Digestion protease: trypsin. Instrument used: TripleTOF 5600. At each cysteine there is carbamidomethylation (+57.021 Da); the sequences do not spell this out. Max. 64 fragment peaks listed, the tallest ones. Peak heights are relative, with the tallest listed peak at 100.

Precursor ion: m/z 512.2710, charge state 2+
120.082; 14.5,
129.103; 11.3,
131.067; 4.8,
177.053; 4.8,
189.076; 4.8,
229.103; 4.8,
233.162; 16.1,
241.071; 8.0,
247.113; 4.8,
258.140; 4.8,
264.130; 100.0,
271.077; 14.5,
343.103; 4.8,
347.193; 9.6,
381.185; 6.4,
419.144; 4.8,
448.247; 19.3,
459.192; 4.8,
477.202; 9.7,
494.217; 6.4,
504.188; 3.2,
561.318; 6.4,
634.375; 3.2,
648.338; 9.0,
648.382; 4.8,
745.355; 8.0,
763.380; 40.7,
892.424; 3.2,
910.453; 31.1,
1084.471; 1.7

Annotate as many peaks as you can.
[(347.193, "y(3)"), (448.247, "y(4)"), (561.318, "y(5)"), (763.380, "y(7)"), (910.453, "y(8)"), (129.103, "y(1)-H2O"), (258.140, "y(2)-H2O"), (892.424, "y(8)-H2O"), (233.162, "a(2)"), (120.082, "immonium F")]

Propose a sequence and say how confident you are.
IFDSITAEK
How sure: 0.99
Next best: -

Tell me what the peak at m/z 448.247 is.
Ion: y(4). m/z: 448.247. Corresponds to the last 4 residues (TAEK), charge 1+.

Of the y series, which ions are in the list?
y3, y4, y5, y7 and y8.

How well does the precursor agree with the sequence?
The deviation from the calculated m/z of 512.2715 is -1.0 ppm.

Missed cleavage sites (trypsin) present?
There are none.